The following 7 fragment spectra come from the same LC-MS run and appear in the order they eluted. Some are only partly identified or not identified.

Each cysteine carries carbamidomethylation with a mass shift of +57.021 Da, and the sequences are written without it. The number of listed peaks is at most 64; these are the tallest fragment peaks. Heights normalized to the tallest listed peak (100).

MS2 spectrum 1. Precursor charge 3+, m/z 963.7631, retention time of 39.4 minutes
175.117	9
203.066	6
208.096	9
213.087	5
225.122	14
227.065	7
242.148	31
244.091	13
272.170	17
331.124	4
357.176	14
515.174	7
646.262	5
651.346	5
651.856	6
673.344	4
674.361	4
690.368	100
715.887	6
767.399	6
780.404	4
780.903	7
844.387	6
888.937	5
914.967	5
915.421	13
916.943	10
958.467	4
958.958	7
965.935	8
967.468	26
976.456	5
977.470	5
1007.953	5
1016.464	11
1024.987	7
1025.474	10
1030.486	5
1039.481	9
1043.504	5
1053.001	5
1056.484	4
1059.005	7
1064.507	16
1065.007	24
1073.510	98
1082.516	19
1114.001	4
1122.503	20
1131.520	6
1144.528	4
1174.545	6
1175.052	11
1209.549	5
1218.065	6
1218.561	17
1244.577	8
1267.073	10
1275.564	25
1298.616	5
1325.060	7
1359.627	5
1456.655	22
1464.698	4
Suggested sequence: LQDSSDPDTGSEEEVSSRLS(+79.97)PPHSPR 0.70; alternatively LQDSSDPDTGSEEEVS(+79.97)SRLSPPHSPR 0.15; alternatively LQDSSDPDTGSEEEVSS(+79.97)RLSPPHSPR 0.15
Peak assignments (best match):
175.117	9	y1
203.066	6	internal-DS
208.096	9	n/a
213.087	5	internal-DP
225.122	14	b2-NH3
227.065	7	n/a
242.148	31	b2
244.091	13	internal-QD
272.170	17	y2
331.124	4	internal-QDS
357.176	14	b3
515.174	7	n/a
646.262	5	b6
651.346	5	y12-H3PO4 2+
651.856	6	n/a
673.344	4	y6-NH3
674.361	4	n/a
690.368	100	y6
715.887	6	y13-H3PO4 2+
767.399	6	n/a
780.404	4	y14-H3PO4 2+
780.903	7	y14-H3PO4 2+ isotope
844.387	6	n/a
888.937	5	n/a
914.967	5	n/a
915.421	13	n/a
916.943	10	y17-H3PO4 2+
958.467	4	n/a
958.958	7	n/a
965.935	8	y17 2+
967.468	26	y18-H3PO4 2+
976.456	5	n/a
977.470	5	n/a
1007.953	5	b19-H2O 2+
1016.464	11	y18 2+
1024.987	7	y19-H3PO4 2+
1025.474	10	n/a
1030.486	5	n/a
1039.481	9	n/a
1043.504	5	n/a
1053.001	5	n/a
1056.484	4	n/a
1059.005	7	n/a
1064.507	16	n/a
1065.007	24	n/a
1073.510	98	y20-H3PO4 2+
1082.516	19	n/a
1114.001	4	y20-NH3 2+
1122.503	20	y20 2+
1131.520	6	n/a
1144.528	4	n/a
1174.545	6	y22-H3PO4 2+
1175.052	11	y22-H3PO4 2+ isotope
1209.549	5	n/a
1218.065	6	y23-H3PO4 2+
1218.561	17	n/a
1244.577	8	n/a
1267.073	10	n/a
1275.564	25	y24-H3PO4 2+
1298.616	5	n/a
1325.060	7	n/a
1359.627	5	n/a
1456.655	22	n/a
1464.698	4	n/a

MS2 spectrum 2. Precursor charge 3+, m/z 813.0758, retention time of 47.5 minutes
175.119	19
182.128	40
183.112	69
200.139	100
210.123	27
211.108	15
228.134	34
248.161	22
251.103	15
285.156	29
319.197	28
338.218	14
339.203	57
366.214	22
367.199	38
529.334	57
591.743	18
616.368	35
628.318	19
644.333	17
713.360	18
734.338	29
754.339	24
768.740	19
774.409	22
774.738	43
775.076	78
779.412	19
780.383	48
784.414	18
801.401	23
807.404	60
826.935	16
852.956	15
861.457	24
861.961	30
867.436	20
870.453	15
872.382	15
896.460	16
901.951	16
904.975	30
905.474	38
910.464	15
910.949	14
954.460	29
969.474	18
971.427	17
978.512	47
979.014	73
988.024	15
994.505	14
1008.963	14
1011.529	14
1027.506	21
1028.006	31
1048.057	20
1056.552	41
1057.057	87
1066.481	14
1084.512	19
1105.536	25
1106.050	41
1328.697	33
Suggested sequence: QVGVFSPARS(+79.97)PGTEEAKSPLATK 0.75; alternatively QVGVFS(+79.97)PARSPGTEEAKSPLATK 0.10
Peak assignments (best match):
175.119	19	n/a
182.128	40	n/a
183.112	69	n/a
200.139	100	a2
210.123	27	b2-H2O
211.108	15	b2-NH3
228.134	34	b2
248.161	22	y2
251.103	15	n/a
285.156	29	b3
319.197	28	y3
338.218	14	n/a
339.203	57	n/a
366.214	22	b4-H2O
367.199	38	b4-NH3
529.334	57	y5
591.743	18	n/a
616.368	35	y6
628.318	19	n/a
644.333	17	n/a
713.360	18	n/a
734.338	29	n/a
754.339	24	n/a
768.740	19	n/a
774.409	22	n/a
774.738	43	n/a
775.076	78	n/a
779.412	19	n/a
780.383	48	n/a
784.414	18	n/a
801.401	23	n/a
807.404	60	p-NH3 3+
826.935	16	n/a
852.956	15	n/a
861.457	24	y17-H3PO4 2+
861.961	30	y17-H3PO4 2+ isotope
867.436	20	n/a
870.453	15	n/a
872.382	15	n/a
896.460	16	n/a
901.951	16	n/a
904.975	30	y18-H3PO4 2+
905.474	38	y18-H3PO4 2+ isotope
910.464	15	n/a
910.949	14	n/a
954.460	29	n/a
969.474	18	n/a
971.427	17	n/a
978.512	47	y19-H3PO4 2+
979.014	73	y19-H3PO4 2+ isotope
988.024	15	n/a
994.505	14	n/a
1008.963	14	n/a
1011.529	14	b10-H3PO4
1027.506	21	y19 2+
1028.006	31	y19 2+ isotope
1048.057	20	n/a
1056.552	41	y10-NH3
1057.057	87	n/a
1066.481	14	n/a
1084.512	19	n/a
1105.536	25	y21 2+
1106.050	41	n/a
1328.697	33	y13

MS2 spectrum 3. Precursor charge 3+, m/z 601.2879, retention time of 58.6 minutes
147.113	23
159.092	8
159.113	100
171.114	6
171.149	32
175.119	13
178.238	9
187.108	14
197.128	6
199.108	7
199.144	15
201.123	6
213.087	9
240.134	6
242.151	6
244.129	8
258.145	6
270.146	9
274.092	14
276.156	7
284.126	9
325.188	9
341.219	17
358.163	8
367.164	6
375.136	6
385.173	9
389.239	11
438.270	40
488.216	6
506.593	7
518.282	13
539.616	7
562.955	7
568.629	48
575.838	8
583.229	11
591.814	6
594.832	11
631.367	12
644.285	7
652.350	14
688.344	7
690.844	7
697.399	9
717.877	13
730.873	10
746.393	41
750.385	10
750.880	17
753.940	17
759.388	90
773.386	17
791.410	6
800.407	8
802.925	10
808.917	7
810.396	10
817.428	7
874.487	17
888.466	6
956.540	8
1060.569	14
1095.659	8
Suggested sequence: SVT(+79.97)MDKWKDIELEK 0.99
PTMs: phosphorylation on T3 | Calculated mass: 1800.8369 Da | Residues the ladder does not order: S1-V2
Peak assignments:
147.113	23	y1
159.092	8	imm. W
159.113	100	a2
171.114	6	n/a
171.149	32	n/a
175.119	13	n/a
178.238	9	n/a
187.108	14	b2
197.128	6	n/a
199.108	7	n/a
199.144	15	n/a
201.123	6	n/a
213.087	9	n/a
240.134	6	n/a
242.151	6	n/a
244.129	8	internal-DK
258.145	6	y2-H2O
270.146	9	b3-H3PO4
274.092	14	n/a
276.156	7	y2
284.126	9	n/a
325.188	9	n/a
341.219	17	n/a
358.163	8	internal-DIE
367.164	6	n/a
375.136	6	n/a
385.173	9	n/a
389.239	11	y3
438.270	40	n/a
488.216	6	n/a
506.593	7	n/a
518.282	13	y4
539.616	7	n/a
562.955	7	n/a
568.629	48	p-H3PO4 3+
575.838	8	n/a
583.229	11	n/a
591.814	6	n/a
594.832	11	y9 2+
631.367	12	y5
644.285	7	n/a
652.350	14	y10 2+
688.344	7	n/a
690.844	7	n/a
697.399	9	n/a
717.877	13	y11 2+
730.873	10	n/a
746.393	41	y6
750.385	10	n/a
750.880	17	n/a
753.940	17	n/a
759.388	90	y12-H3PO4 2+
773.386	17	n/a
791.410	6	n/a
800.407	8	n/a
802.925	10	n/a
808.917	7	y13-H3PO4 2+
810.396	10	n/a
817.428	7	n/a
874.487	17	y7
888.466	6	n/a
956.540	8	n/a
1060.569	14	y8
1095.659	8	n/a

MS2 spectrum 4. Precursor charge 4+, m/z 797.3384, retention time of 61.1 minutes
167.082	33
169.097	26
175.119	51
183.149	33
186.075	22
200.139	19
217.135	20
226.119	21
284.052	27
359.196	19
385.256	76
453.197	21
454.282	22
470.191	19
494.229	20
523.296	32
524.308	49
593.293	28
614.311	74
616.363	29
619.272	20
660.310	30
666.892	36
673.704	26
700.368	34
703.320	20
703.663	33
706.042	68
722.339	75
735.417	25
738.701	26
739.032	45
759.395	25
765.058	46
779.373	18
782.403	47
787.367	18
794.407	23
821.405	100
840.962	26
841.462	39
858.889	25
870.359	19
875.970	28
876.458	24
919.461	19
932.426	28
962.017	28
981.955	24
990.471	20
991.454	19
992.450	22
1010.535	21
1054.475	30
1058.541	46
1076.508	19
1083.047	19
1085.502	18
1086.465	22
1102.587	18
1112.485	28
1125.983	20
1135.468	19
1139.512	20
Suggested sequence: KYSDVEVPASVTGHSFASDGDS(+79.97)GTCS(+79.97)PLR 0.65; alternatively KYSDVEVPASVTGHSFAS(+79.97)DGDSGTCS(+79.97)PLR 0.15; alternatively KYSDVEVPAS(+79.97)VTGHSFASDGDSGTCS(+79.97)PLR 0.05
Peak assignments (best match):
167.082	33	n/a
169.097	26	n/a
175.119	51	y1
183.149	33	n/a
186.075	22	n/a
200.139	19	n/a
217.135	20	n/a
226.119	21	n/a
284.052	27	n/a
359.196	19	n/a
385.256	76	y3
453.197	21	n/a
454.282	22	y4-H3PO4
470.191	19	y8-H3PO4 2+
494.229	20	b4
523.296	32	n/a
524.308	49	n/a
593.293	28	b5
614.311	74	y5-H3PO4
616.363	29	n/a
619.272	20	n/a
660.310	30	n/a
666.892	36	n/a
673.704	26	n/a
700.368	34	n/a
703.320	20	n/a
703.663	33	n/a
706.042	68	n/a
722.339	75	b6
735.417	25	n/a
738.701	26	n/a
739.032	45	n/a
759.395	25	n/a
765.058	46	n/a
779.373	18	b15 2+
782.403	47	n/a
787.367	18	n/a
794.407	23	n/a
821.405	100	b7
840.962	26	n/a
841.462	39	n/a
858.889	25	n/a
870.359	19	y7
875.970	28	n/a
876.458	24	n/a
919.461	19	n/a
932.426	28	n/a
962.017	28	n/a
981.955	24	n/a
990.471	20	n/a
991.454	19	n/a
992.450	22	n/a
1010.535	21	n/a
1054.475	30	n/a
1058.541	46	n/a
1076.508	19	b10
1083.047	19	n/a
1085.502	18	n/a
1086.465	22	n/a
1102.587	18	n/a
1112.485	28	n/a
1125.983	20	n/a
1135.468	19	n/a
1139.512	20	n/a

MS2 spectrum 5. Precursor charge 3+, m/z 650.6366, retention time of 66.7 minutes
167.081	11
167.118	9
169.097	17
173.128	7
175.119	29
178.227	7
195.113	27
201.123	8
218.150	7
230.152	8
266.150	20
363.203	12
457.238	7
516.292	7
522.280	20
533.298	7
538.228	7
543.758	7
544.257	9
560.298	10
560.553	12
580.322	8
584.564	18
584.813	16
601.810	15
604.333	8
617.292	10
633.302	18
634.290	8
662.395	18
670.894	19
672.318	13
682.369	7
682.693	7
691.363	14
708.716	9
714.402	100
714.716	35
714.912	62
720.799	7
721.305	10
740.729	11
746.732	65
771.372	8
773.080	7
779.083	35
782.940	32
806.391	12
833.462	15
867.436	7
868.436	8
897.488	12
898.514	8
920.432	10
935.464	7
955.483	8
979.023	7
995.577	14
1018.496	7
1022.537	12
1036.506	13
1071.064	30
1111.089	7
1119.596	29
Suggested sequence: TKEFLFS(+79.97)PNDSASDIAK 0.90
PTMs: phosphorylation on S7 | Calculated mass: 1948.8819 Da | Residues the ladder does not order: T1-K2, E3-P8, S13-I15, A16-K17
Peak assignments:
167.081	11	n/a
167.118	9	n/a
169.097	17	n/a
173.128	7	n/a
175.119	29	n/a
178.227	7	n/a
195.113	27	n/a
201.123	8	y2-NH3
218.150	7	y2
230.152	8	b2
266.150	20	n/a
363.203	12	n/a
457.238	7	n/a
516.292	7	n/a
522.280	20	n/a
533.298	7	y5
538.228	7	n/a
543.758	7	y11-H3PO4 2+
544.257	9	y11-H3PO4 2+ isotope
560.298	10	n/a
560.553	12	n/a
580.322	8	n/a
584.564	18	n/a
584.813	16	n/a
601.810	15	n/a
604.333	8	y6
617.292	10	y12-H3PO4 2+
633.302	18	n/a
634.290	8	n/a
662.395	18	n/a
670.894	19	n/a
672.318	13	n/a
682.369	7	n/a
682.693	7	n/a
691.363	14	y7
708.716	9	n/a
714.402	100	n/a
714.716	35	n/a
714.912	62	n/a
720.799	7	n/a
721.305	10	n/a
740.729	11	n/a
746.732	65	n/a
771.372	8	n/a
773.080	7	n/a
779.083	35	n/a
782.940	32	n/a
806.391	12	y8
833.462	15	n/a
867.436	7	n/a
868.436	8	n/a
897.488	12	n/a
898.514	8	n/a
920.432	10	y9
935.464	7	n/a
955.483	8	n/a
979.023	7	n/a
995.577	14	n/a
1018.496	7	n/a
1022.537	12	n/a
1036.506	13	n/a
1071.064	30	n/a
1111.089	7	n/a
1119.596	29	n/a

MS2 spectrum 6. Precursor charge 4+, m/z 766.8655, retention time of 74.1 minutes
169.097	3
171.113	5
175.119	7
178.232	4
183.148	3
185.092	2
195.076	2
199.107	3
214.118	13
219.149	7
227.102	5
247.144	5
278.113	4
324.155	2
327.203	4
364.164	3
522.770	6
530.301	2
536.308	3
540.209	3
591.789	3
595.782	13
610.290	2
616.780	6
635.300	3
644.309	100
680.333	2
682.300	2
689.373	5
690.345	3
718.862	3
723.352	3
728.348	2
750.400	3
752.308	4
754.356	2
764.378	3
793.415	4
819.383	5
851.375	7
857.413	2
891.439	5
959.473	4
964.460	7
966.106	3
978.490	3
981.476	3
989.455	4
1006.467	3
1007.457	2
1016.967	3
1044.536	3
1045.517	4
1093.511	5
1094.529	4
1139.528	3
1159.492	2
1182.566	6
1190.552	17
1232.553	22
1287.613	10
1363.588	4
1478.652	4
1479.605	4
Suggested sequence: VAEQTFIKDDYLETLSS(+79.97)PKECGLGQR 0.40; alternatively VAEQTFIKDDY(+79.97)LETLSSPKECGLGQR 0.25; alternatively VAEQTFIKDDYLETLS(+79.97)SPKECGLGQR 0.15; alternatively VAEQTFIKDDYLET(+79.97)LSSPKECGLGQR 0.10
Peak assignments (best match):
169.097	3	n/a
171.113	5	b2
175.119	7	y1
178.232	4	n/a
183.148	3	n/a
185.092	2	n/a
195.076	2	n/a
199.107	3	n/a
214.118	13	n/a
219.149	7	n/a
227.102	5	n/a
247.144	5	n/a
278.113	4	n/a
324.155	2	n/a
327.203	4	n/a
364.164	3	n/a
522.770	6	y9 2+
530.301	2	y5
536.308	3	n/a
540.209	3	n/a
591.789	3	n/a
595.782	13	n/a
610.290	2	n/a
616.780	6	n/a
635.300	3	n/a
644.309	100	n/a
680.333	2	n/a
682.300	2	n/a
689.373	5	n/a
690.345	3	y6
718.862	3	n/a
723.352	3	n/a
728.348	2	n/a
750.400	3	n/a
752.308	4	n/a
754.356	2	n/a
764.378	3	n/a
793.415	4	n/a
819.383	5	y7
851.375	7	n/a
857.413	2	n/a
891.439	5	n/a
959.473	4	n/a
964.460	7	n/a
966.106	3	n/a
978.490	3	n/a
981.476	3	n/a
989.455	4	n/a
1006.467	3	n/a
1007.457	2	n/a
1016.967	3	y17 2+
1044.536	3	y9
1045.517	4	n/a
1093.511	5	n/a
1094.529	4	n/a
1139.528	3	n/a
1159.492	2	n/a
1182.566	6	n/a
1190.552	17	n/a
1232.553	22	n/a
1287.613	10	n/a
1363.588	4	n/a
1478.652	4	n/a
1479.605	4	n/a
Probably mixed in: VFPPEIVEQMGCK, 2+, precursor 767.38. Ions: b2 247.144, y3 364.164, y6 752.308, y7 851.375, y8 964.460, y9 1093.511, y11 1287.613

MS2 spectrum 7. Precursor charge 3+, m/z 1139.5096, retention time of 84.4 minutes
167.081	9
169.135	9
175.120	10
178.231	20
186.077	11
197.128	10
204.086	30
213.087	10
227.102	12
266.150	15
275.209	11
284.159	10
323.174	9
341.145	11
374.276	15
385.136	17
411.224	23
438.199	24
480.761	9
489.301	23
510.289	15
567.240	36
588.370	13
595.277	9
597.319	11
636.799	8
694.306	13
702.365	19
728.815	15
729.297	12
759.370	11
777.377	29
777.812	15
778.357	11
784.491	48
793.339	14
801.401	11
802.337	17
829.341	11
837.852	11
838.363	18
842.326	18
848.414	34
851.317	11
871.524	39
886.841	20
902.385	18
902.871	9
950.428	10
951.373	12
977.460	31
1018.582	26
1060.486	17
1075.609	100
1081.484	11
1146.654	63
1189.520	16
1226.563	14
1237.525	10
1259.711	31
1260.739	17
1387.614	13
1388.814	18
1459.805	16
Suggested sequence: SAPPAGDEPLAETES(+79.97)ES(+79.97)EAELAGFSPVVDVKK 0.70; alternatively S(+79.97)APPAGDEPLAETES(+79.97)ESEAELAGFSPVVDVKK 0.05; alternatively SAPPAGDEPLAET(+79.97)ES(+79.97)ESEAELAGFSPVVDVKK 0.05
Peak assignments (best match):
167.081	9	n/a
169.135	9	n/a
175.120	10	n/a
178.231	20	n/a
186.077	11	n/a
197.128	10	n/a
204.086	30	n/a
213.087	10	n/a
227.102	12	n/a
266.150	15	internal-APP
275.209	11	y2
284.159	10	internal-SPV
323.174	9	n/a
341.145	11	internal-PAGD
374.276	15	y3
385.136	17	n/a
411.224	23	internal-EPLA
438.199	24	internal-PPAGD
480.761	9	n/a
489.301	23	y4
510.289	15	internal-PVVDV
567.240	36	internal-PPAGDE
588.370	13	y5
595.277	9	n/a
597.319	11	n/a
636.799	8	n/a
694.306	13	n/a
702.365	19	n/a
728.815	15	n/a
729.297	12	n/a
759.370	11	n/a
777.377	29	n/a
777.812	15	n/a
778.357	11	n/a
784.491	48	y7
793.339	14	n/a
801.401	11	n/a
802.337	17	n/a
829.341	11	n/a
837.852	11	n/a
838.363	18	n/a
842.326	18	n/a
848.414	34	n/a
851.317	11	n/a
871.524	39	y8
886.841	20	n/a
902.385	18	n/a
902.871	9	n/a
950.428	10	n/a
951.373	12	n/a
977.460	31	y18-H3PO4 2+
1018.582	26	y9
1060.486	17	n/a
1075.609	100	y10
1081.484	11	n/a
1146.654	63	y11
1189.520	16	n/a
1226.563	14	n/a
1237.525	10	n/a
1259.711	31	y12
1260.739	17	n/a
1387.614	13	n/a
1388.814	18	n/a
1459.805	16	y14

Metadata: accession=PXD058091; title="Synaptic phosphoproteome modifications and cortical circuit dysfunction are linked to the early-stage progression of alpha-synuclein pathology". Species: Mus musculus. Cortex homogenized in ammonium bicarbonate with inhibitors, acetone precipitated, reduced/alkylated (iodoethanol), barocycler trypsin digestion, C18 desalting, PolyMAC phosphopeptide enrichment; nanoLC C18 160-min gradient, Orbitrap Fusion Lumos DDA HCD. Recorded for this sample: strain: C57; material: sensorimotor cortex homogenate; treatment: alpha-synuclein preformed fibrils; time: 3 months post-injection; extract: phosphopeptide enrichment (PolyMAC). Proteolytic enzyme: trypsin. These are HCD spectra acquired on Orbitrap Fusion Lumos.